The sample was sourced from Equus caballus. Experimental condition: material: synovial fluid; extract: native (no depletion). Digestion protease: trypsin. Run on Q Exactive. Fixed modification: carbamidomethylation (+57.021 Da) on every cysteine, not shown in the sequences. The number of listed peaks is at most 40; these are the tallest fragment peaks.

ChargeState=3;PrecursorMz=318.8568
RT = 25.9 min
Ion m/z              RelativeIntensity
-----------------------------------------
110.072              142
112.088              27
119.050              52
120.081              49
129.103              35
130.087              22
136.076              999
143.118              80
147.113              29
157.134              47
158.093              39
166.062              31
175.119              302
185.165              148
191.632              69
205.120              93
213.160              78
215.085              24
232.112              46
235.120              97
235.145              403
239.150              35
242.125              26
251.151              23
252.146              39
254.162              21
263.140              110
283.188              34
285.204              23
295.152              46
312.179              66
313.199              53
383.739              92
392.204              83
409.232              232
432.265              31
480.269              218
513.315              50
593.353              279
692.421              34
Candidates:
#1 VYVLAPHR (very high, 99%)
Elemental formula: C45H71N13O10 | Mass error: +4.1 ppm | Bond coverage: 6 of 7 | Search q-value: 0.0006 | Order not fixed by the main ion series: V1-Y2
Peak identities: immonium H at 110.072 | immonium R-NH3 at 112.088 | immonium Y at 136.076 | y1-NH3 at 158.093 | y1 at 175.119 | VL-CO internal at 185.165 | y3 2+ at 205.120 | VL internal at 213.160 | PH internal at 235.120 | a2 at 235.145 | b2 at 263.140 | y2-NH3 at 295.152 | y2 at 312.179 | y3-NH3 at 392.204 | y3 at 409.232 | y4 at 480.269 | y5 at 593.353 | y6 at 692.421